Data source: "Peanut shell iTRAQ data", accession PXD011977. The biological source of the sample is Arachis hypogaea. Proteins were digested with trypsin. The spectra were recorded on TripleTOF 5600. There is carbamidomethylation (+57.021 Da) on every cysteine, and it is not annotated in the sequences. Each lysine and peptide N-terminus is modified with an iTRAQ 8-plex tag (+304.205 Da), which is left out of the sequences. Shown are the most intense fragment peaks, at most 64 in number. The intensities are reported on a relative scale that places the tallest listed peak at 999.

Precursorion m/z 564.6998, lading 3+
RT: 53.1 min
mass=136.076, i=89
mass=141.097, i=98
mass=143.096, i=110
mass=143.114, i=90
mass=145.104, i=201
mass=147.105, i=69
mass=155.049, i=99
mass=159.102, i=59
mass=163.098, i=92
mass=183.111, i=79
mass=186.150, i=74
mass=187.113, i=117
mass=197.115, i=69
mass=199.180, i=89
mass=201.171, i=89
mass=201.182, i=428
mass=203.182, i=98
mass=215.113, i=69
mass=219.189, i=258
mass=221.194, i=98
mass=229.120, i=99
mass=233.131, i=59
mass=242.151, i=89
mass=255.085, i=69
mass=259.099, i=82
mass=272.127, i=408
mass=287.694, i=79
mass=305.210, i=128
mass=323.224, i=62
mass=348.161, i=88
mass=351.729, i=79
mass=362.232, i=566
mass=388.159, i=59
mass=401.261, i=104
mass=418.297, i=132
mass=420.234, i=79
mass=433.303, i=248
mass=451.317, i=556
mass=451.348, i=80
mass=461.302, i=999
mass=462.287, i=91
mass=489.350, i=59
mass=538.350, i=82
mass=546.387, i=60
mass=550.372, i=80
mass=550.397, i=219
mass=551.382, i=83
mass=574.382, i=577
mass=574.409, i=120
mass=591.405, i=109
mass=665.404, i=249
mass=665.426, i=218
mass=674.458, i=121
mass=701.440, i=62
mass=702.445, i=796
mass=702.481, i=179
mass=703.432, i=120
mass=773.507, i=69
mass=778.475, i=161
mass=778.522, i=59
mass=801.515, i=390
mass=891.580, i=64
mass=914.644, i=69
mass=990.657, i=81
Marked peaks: 451.32 y1 +K, 550.40 y2 +V, 665.40 y3 +D, 891.58 y5 +LL, 990.66 y6 +V, 362.23 b1 +G, 461.30 b2 +V, 574.38 b3 +L, 702.45 b4 +Q, 801.52 b5 +V, 433.30 a2, 546.39 a3, 229.12 int LD, 242.15 int LQ, 305.21 whole tag
Match: GVLQVLLDVK 0.99
Theoretical neutral mass: 1691.0807 Da
Error: -1.8 ppm
Bond coverage: 8 of 9
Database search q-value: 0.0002
Precursor neutral mass: 1691.078 Da
Residues the ladder does not order: none